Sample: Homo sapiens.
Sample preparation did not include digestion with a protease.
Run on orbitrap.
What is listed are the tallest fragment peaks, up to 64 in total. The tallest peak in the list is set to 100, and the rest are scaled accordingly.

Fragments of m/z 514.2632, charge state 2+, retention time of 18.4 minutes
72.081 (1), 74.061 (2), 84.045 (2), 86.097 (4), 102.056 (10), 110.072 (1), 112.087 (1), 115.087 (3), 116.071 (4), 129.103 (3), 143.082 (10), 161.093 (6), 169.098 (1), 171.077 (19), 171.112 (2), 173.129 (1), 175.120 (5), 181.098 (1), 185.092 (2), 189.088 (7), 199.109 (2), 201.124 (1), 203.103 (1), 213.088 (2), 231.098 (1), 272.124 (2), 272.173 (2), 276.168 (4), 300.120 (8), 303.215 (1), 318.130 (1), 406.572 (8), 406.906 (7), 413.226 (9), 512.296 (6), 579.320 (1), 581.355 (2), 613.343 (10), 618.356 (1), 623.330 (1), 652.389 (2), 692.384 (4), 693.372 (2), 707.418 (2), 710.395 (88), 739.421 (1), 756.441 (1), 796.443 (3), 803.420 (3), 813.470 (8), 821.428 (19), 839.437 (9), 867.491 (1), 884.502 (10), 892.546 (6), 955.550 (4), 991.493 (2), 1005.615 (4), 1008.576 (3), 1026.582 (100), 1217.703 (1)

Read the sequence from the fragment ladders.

The precursor, m/z 514.2632 with charge state 2+, has neutral mass 1026.512 Da.

The y series is read from the C-terminus and starts from water plus a proton (19.018):
y1 175.120: +156.102 = R
y2 276.168: +101.048 = T
y3 413.226: +137.058 = H
y4 512.296: +99.070 = V
y5 613.343: +101.047 = T
y6 710.395: +97.052 = P
y7 839.437: +129.042 = E
The whole peptide (MH+) lies 188.08 above the last y ion, matching possibly S + T (order not shown)

Starting from a proton (1.007), the b series reads from the N-terminus:
b2 189.088: +188.081 = possibly G + M, or S + T (order not shown)
b3 318.130: +129.042 = E

That gives <gap 188.081>EPTVHTR; these steps do not settle the rest.

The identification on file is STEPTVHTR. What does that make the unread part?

The gap of 188.081 is ST, calculated 188.080.
Peptide mass: 1026.509 Da (calculated).

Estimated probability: 99%
Explained peaks: V immonium 72.081; T immonium 74.061; E-18 immonium 84.045; E immonium 102.056; H immonium 110.072; R-17 immonium 112.087; a2 161.093; b2-18 171.077; int PT-28 171.112; int TV-28 173.129; y1 175.120; int PT-18 181.098; b2 189.088; int PT 199.109; int TV 201.124; int TE-28 203.103; int TE-18 213.088; int TE 231.098; y2 276.168; b3-18 300.120; b3 318.130; y3 413.226; y4 512.296; y5 613.343; y6-18 692.384; y6-17 693.372; y6 710.395; y7-18 821.428; y7 839.437